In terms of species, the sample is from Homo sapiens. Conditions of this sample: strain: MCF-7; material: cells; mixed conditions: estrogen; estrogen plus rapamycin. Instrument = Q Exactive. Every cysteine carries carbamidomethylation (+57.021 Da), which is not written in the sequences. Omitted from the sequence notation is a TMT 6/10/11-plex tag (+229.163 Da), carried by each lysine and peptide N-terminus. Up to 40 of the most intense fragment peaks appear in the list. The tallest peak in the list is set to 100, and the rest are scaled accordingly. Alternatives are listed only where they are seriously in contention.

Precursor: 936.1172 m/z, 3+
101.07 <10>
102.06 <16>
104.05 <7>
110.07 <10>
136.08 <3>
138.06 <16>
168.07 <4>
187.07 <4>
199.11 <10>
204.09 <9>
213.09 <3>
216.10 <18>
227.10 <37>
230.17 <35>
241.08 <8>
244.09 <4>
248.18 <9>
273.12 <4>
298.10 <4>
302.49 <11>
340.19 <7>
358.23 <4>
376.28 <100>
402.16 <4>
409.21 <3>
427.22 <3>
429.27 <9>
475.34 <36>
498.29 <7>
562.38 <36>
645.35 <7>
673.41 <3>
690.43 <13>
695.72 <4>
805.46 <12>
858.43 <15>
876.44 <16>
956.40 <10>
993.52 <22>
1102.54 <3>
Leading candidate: QAS[Phospho]FSGSPEISQGEVGMDQSVK
Match probability: 0.65
Also possible: QASFS[Phospho]GSPEISQGEVGMDQSVK (confidence 0.20); QASFSGS[Phospho]PEISQGEVGMDQSVK (confidence 0.15)
The peaks do not settle the modification site.
Protein match: Transcription factor HIVEP2 (HIVEP2, P31629)
Position in protein: 1083-1104
Species: Homo sapiens
Observed mass: 2805.330 Da
Peak assignments (best match): y1 = 376.28, int(PE) = 227.10, y2 = 475.34, y3 = 562.38, whole tag = 230.17, y7 = 993.52, int(SQ) = 216.10, E immonium = 102.06, b7-H3PO4 = 876.44, y4 = 690.43, y5 = 805.46, Q immonium = 101.07, b7-H2O = 956.40, int(PE-CO) = 199.11, b2 = 429.27, int(PEI) = 340.19, b3-H3PO4 = 498.29, M immonium = 104.05, b4-H3PO4 = 645.35, int(DQ) = 244.09, int(SQGE) = 402.16, int(SQG) = 273.12, b1 = 358.23, int(GE) = 187.07, int(SPEI) = 427.22, y4-NH3 = 673.41, b9-H3PO4 = 1102.54